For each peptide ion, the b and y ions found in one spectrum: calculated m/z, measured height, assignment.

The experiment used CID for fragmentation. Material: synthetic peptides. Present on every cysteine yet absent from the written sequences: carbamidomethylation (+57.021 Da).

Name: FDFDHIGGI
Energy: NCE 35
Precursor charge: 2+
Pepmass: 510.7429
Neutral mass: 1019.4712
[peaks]
{189.123, 5} = y2
{246.145, 4} = y3
{263.103, 32} = b2
{359.229, 6} = y4
{379.695, 7} = y7(2+)
{410.171, 6} = b3
{416.685, 2} = b7(2+)
{437.209, 4} = y8(2+)
{445.196, 13} = b8(2+)
{496.288, 11} = y5
{525.198, 3} = b4
{611.315, 17} = y6
{662.257, 9} = b5
{758.383, 100} = y7
{775.341, 20} = b6
{832.362, 12} = b7
{873.410, 18} = y8
{889.384, 14} = b8

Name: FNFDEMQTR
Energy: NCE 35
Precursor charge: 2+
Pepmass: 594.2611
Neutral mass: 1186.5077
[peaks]
{175.119, 3} = y1
{262.119, 43} = b2
{276.167, 12} = y2
{390.171, 2} = y6(2+)
{404.225, 18} = y3
{409.187, 16} = b3
{463.705, 20} = y7(2+)
{520.727, 12} = y8(2+)
{524.214, 10} = b4
{535.266, 30} = y4
{653.257, 11} = b5
{664.308, 23} = y5
{779.335, 58} = y6
{784.297, 8} = b6
{912.356, 7} = b7
{926.404, 100} = y7
{1013.403, 4} = b8
{1040.447, 6} = y8

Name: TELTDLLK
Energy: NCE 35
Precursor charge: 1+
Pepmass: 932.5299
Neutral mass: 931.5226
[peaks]
{344.182, 15} = b3
{373.281, 31} = y3
{445.229, 7} = b4
{488.308, 27} = y4
{560.256, 40} = b5
{589.356, 33} = y5
{673.340, 87} = b6
{702.440, 100} = y6
{786.424, 51} = b7
{831.482, 4} = y7

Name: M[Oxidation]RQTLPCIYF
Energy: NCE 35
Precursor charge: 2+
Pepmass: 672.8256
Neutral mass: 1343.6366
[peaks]
{304.144, 1} = b2
{329.150, 23} = y2
{372.197, 1} = b6(2+)
{442.234, 2} = y3
{452.212, 3} = b7(2+)
{508.754, 15} = b8(2+)
{533.250, 7} = b4
{590.286, 65} = b9(2+)
{599.308, 7} = y9(2+)
{602.264, 4} = y4
{646.334, 100} = b5
{699.317, 85} = y5
{743.387, 2} = b6
{812.401, 3} = y6
{903.418, 4} = b7
{913.449, 1} = y7
{1016.502, 36} = b8
{1179.565, 2} = b9

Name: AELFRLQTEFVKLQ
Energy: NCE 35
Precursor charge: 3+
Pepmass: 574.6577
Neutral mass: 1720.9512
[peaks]
{201.087, 10} = b2
{260.160, 1} = y2
{314.171, 5} = b3
{317.700, 5} = y5(2+)
{382.221, 2} = y6(2+)
{388.255, 4} = y3
{429.745, 6} = b7(2+)
{432.745, 6} = y7(2+)
{461.239, 8} = b4
{480.269, 8} = b8(2+)
{487.324, 16} = y4
{496.774, 6} = y8(2+)
{544.790, 19} = b9(2+)
{553.316, 26} = y9(2+)
{617.341, 5} = b5
{618.325, 8} = b10(2+)
{631.367, 10} = y10(2+)
{634.392, 20} = y5
{667.859, 3} = b11(2+)
{704.901, 40} = y11(2+)
{730.425, 6} = b6
{731.906, 4} = b12(2+)
{761.443, 100} = y12(2+)
{763.435, 7} = y6
{788.448, 13} = b13(2+)
{825.964, 2} = y13(2+)
{858.483, 5} = b7
{864.483, 8} = y7
{959.531, 2} = b8
{1088.573, 1} = b9

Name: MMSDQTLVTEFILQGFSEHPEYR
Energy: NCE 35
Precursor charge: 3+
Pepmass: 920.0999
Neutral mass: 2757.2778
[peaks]
{338.182, 2} = y2
{465.147, 1} = b4
{561.254, 2} = y9(2+)
{564.278, 6} = y4
{593.206, 2} = b5
{625.283, 4} = y10(2+)
{681.826, 3} = y11(2+)
{694.253, 2} = b6
{701.337, 4} = y5
{738.367, 3} = y12(2+)
{807.338, 3} = b7
{811.902, 6} = y13(2+)
{830.379, 2} = y6
{876.423, 9} = y14(2+)
{906.406, 3} = b8
{926.947, 4} = y15(2+)
{976.481, 28} = y16(2+)
{1033.023, 19} = y17(2+)
{1064.480, 2} = y8
{1083.547, 23} = y18(2+)
{1098.011, 2} = b19(2+)
{1121.501, 5} = y9
{1136.496, 1} = b10
{1147.576, 14} = y19(2+)
{1205.090, 13} = y20(2+)
{1248.606, 100} = y21(2+)
{1314.126, 12} = y22(2+)
{1362.644, 1} = y11

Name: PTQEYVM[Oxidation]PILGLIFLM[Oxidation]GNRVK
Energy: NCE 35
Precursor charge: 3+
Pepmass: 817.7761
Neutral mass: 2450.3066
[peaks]
{327.166, 5} = b3
{456.209, 16} = b4
{573.347, 3} = y5
{619.272, 14} = b5
{632.366, 5} = y11(2+)
{718.341, 14} = b6
{720.382, 3} = y6
{793.976, 68} = y14(2+)
{833.466, 3} = y7
{865.376, 8} = b7
{867.494, 70} = y15(2+)
{917.028, 81} = y16(2+)
{980.535, 5} = y8
{998.560, 97} = y17(2+)
{1063.081, 100} = y18(2+)
{1093.619, 3} = y9
{1103.574, 5} = b19(2+)
{1127.110, 54} = y19(2+)
{1153.108, 3} = b20(2+)
{1177.634, 16} = y20(2+)
{1263.724, 3} = y11

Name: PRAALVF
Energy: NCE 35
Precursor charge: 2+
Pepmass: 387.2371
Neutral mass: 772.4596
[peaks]
{166.086, 54} = y1
{254.161, 1} = b2
{265.155, 9} = y2
{304.698, 19} = b6(2+)
{325.198, 1} = b3
{378.239, 5} = y3
{396.235, 2} = b4
{509.319, 24} = b5
{608.388, 100} = b6

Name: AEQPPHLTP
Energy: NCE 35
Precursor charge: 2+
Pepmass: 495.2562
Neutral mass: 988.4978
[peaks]
{201.087, 18} = b2
{217.118, 4} = y2
{329.146, 46} = b3
{330.202, 7} = y3
{331.187, 1} = y6(2+)
{387.201, 4} = b7(2+)
{395.216, 31} = y7(2+)
{426.198, 3} = b4
{437.725, 37} = b8(2+)
{459.738, 7} = y8(2+)
{467.261, 12} = y4
{564.314, 5} = y5
{660.310, 2} = b6
{661.367, 100} = y6
{773.394, 6} = b7
{789.425, 18} = y7
{874.442, 58} = b8

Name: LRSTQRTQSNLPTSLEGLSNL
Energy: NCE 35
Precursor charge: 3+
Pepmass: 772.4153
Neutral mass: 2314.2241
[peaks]
{246.145, 2} = y2
{270.192, 3} = b2
{333.177, 5} = y3
{357.224, 3} = b3
{371.720, 3} = b6(2+)
{458.272, 2} = b4
{486.273, 5} = b8(2+)
{503.282, 5} = y5
{529.789, 4} = b9(2+)
{586.331, 9} = b5
{586.810, 10} = b10(2+)
{632.325, 11} = y6
{643.352, 68} = b11(2+)
{742.432, 29} = b6
{745.409, 52} = y7
{785.918, 4} = b14(2+)
{832.441, 8} = y8
{842.460, 34} = b15(2+)
{843.480, 14} = b7
{865.458, 9} = y16(2+)
{906.982, 84} = b16(2+)
{929.487, 8} = y17(2+)
{933.489, 3} = y9
{935.492, 50} = b17(2+)
{971.538, 13} = b8
{980.011, 7} = y18(2+)
{992.035, 100} = b18(2+)
{1023.527, 8} = y19(2+)
{1030.542, 24} = y10
{1035.551, 68} = b19(2+)
{1058.570, 5} = b9
{1092.572, 54} = b20(2+)
{1101.577, 12} = y20(2+)
{1143.626, 5} = y11
{1172.613, 2} = b10
{1285.697, 5} = b11